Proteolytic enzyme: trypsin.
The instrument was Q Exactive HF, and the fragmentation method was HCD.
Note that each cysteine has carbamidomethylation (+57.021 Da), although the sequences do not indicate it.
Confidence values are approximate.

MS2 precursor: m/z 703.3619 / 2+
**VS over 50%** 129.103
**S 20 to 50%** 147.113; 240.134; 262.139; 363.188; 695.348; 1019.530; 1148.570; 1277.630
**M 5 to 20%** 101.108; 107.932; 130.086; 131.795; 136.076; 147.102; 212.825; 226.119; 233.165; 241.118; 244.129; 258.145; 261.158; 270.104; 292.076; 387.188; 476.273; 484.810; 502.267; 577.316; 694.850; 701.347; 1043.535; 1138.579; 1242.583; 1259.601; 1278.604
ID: KEETNVQTLTDK
How sure: confident
Other candidates: n/a
Modifications: none | Chemical formula: C58H100N16O24 | Intensity explained: 82% | Bond coverage: 9 of 11 | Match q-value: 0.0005 | Residues the ladder does not order: T4-V6
Matched peaks: 101.108 -> a1, 129.103 -> y1-H2O, 130.086 -> y1-NH3, 147.113 -> y1, 240.134 -> b2-H2O, 241.118 -> b2-NH3, 244.129 -> y2-H2O, 258.145 -> b2, 262.139 -> y2, 363.188 -> y3, 387.188 -> b3, 476.273 -> y4, 577.316 -> y5, 694.850 -> precursor-NH3^2, 695.348 -> precursor-NH3^2 iso1, 701.347 -> b6, 1019.530 -> y9, 1043.535 -> b9, 1148.570 -> y10, 1242.583 -> b11-NH3, 1259.601 -> b11, 1277.630 -> y11